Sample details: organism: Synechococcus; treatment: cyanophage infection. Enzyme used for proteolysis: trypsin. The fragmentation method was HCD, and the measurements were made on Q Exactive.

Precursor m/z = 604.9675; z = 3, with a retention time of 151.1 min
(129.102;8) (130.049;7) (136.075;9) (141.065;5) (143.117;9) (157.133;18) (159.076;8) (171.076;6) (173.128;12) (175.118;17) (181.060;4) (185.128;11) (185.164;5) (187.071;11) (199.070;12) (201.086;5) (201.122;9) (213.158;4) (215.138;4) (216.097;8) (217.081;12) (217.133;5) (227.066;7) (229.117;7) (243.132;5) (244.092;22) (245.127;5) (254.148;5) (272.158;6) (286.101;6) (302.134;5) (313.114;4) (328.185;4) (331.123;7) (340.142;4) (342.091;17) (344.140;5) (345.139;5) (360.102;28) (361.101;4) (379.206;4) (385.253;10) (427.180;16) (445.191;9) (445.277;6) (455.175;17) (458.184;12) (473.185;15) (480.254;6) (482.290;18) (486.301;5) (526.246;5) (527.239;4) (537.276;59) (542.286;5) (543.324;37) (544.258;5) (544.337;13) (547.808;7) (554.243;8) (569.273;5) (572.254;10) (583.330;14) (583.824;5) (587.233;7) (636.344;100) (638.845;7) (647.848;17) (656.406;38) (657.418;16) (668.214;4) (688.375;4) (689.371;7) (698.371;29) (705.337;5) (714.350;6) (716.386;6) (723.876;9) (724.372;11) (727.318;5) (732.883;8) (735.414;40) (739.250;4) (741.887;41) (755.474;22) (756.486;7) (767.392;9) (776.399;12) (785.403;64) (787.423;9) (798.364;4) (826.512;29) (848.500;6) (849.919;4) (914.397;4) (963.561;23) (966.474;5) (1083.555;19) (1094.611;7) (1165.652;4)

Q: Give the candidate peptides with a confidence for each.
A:
- GGESSTEAMHAVLGTPLR 0.99

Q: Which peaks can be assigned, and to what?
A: y1 (175.118), a3 (216.097), b3 (244.092), int(LGT-H2O) (254.148), int(LGT) (272.158), int(TEA) (302.134), b4-H2O (313.114), b4 (331.123), int(AMH) (340.142), y3 (385.253), y9++ (482.290), y4 (486.301), y5 (543.324), y10++ (547.808), y11++ (583.330), y12-H2O++ (638.845), y12++ (647.848), y6 (656.406), y13-H2O++ (689.371), y13++ (698.371), y14-H2O++ (732.883), y14++ (741.887), y7 (755.474), y15-H2O++ (776.399), y15++ (785.403), y8 (826.512), y16++ (849.919), y9 (963.561), y10 (1094.611), y11 (1165.652)

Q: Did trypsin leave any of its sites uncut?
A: It has none.

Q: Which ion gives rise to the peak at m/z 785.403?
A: The m/z 785.403 peak is y15++, meaning the last 15 residues (SSTEAMHAVLGTPLR), charge 2+.

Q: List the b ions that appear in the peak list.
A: b3 and b4.

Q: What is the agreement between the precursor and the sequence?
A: The error is -1.6 ppm, given a calculated m/z of 604.9685.